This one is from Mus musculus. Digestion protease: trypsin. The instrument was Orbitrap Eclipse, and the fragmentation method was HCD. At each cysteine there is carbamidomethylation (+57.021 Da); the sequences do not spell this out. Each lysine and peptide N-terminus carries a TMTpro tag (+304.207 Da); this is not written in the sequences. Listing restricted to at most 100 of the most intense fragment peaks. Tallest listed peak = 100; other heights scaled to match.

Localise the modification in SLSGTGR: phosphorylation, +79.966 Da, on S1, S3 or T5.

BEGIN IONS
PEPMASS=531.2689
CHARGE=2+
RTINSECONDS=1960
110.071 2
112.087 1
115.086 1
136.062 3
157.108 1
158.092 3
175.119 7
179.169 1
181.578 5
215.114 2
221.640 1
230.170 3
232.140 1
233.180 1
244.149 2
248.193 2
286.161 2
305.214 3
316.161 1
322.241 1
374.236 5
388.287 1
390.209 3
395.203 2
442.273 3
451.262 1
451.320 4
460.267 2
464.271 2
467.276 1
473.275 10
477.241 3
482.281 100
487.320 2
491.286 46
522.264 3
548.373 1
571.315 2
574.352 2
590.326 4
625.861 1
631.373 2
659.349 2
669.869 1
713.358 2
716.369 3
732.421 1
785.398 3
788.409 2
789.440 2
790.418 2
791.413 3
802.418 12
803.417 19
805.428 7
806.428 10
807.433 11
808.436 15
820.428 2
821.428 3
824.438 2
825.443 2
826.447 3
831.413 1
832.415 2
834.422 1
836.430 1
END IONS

It is S1, and not S3, that fits y5 at 477.241 and y6 at 590.326. y4 at 390.209, y5 at 477.241 and y6 at 590.326 can be explained by S1 but not by T5. S1 is the modified position, so the peptide reads S[Phospho]LSGTGR.

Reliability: near certain
Assigned peaks:
- 175.119: y1
- 232.140: y2
- 390.209: y4
- 477.241: y5
- 590.326: y6
- 157.108: y1-H2O
- 158.092: y1-NH3
- 215.114: y2-NH3
- 316.161: y3-NH3
- 487.320: b2-H3PO4
- 574.352: b3-H3PO4
- 631.373: b4-H3PO4
- 732.421: b5-H3PO4
- 789.440: b6-H3PO4
- 482.281: precursor-H3PO4++
- 522.264: precursor-H2O++
- 112.087: immonium R-NH3
- 305.214: tag ion